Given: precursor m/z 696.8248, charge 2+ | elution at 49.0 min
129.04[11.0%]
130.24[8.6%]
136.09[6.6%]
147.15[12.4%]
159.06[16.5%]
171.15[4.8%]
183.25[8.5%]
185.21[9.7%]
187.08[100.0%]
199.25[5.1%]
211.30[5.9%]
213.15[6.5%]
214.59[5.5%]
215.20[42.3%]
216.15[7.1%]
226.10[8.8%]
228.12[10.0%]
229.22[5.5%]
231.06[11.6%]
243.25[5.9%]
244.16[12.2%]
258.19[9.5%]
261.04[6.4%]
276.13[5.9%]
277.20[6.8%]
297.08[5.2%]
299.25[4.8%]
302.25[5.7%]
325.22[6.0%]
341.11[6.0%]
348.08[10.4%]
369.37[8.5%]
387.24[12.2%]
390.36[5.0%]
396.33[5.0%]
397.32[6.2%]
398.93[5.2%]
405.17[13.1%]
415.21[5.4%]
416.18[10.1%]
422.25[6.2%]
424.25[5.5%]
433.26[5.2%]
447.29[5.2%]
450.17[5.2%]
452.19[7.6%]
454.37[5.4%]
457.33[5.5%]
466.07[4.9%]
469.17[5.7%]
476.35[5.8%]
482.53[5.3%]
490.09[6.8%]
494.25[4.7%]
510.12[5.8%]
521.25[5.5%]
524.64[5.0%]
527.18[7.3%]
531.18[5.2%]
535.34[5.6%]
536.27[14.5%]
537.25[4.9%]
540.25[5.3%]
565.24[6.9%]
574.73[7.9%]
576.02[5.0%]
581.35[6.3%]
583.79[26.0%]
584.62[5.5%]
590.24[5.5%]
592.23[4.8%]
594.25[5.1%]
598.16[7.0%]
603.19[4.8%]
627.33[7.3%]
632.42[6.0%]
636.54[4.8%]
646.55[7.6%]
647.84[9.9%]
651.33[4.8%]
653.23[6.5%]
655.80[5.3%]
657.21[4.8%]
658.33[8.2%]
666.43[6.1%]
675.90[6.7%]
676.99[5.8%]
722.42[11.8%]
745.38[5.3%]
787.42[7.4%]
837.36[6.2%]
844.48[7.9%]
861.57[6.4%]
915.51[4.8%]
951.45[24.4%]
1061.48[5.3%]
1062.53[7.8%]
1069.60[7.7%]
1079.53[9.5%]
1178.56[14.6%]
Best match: TLVQNDWMEEK, 0.99
Mods: none; Calculated monoisotopic mass: 1391.6391 Da; Share of listed intensity explained: 36%; Bond coverage: 9 of 10; Source protein: ATP-dependent DNA helicase Q5 (RECQL5, O94762); Organism: Homo sapiens; Order not shown by the fragments: T1-L2
Labelled peaks: a2 at 187.08, b2 at 215.20, y7 at 951.45, imm. W at 159.06, y9 at 1178.56, y4 at 536.27, y3 at 405.17, y1 at 147.15, y3-H2O at 387.24, y5 at 722.42, y8 at 1079.53, y2-H2O at 258.19, y6 at 837.36, y2 at 276.13, b4-H2O at 424.25, y8-H2O at 1061.48, y4 isotope at 537.25

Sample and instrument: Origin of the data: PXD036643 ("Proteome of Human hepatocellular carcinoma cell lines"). The sample under study is from Homo sapiens. Proteomic profiling of nine commonly used hepatocellular carcinoma cell lines, with each cell line's digest fractionated by high-pH reversed-phase chromatography into six fractions and analysed by data-dependent LC-MS/MS. The aim is a proteome overview of the cell lines and a spectral library for DIA quantification. The runs here are the six fractions of one replicate of the HCCLM3 cell line. The sample: run type: fraction series; strain: HCCLM3; material: cultured cells; health: hepatocellular carcinoma; medium: DMEM with 10% fetal bovine serum; extract: whole-cell lysate tryptic peptides, high-pH reversed-phase fractionated; fraction: 2. The enzyme used for digestion was trypsin. The mass spectrometer used was Q Exactive HF, with HCD as the fragmentation method. MS2 resolution: low (0.5 m/z tolerance).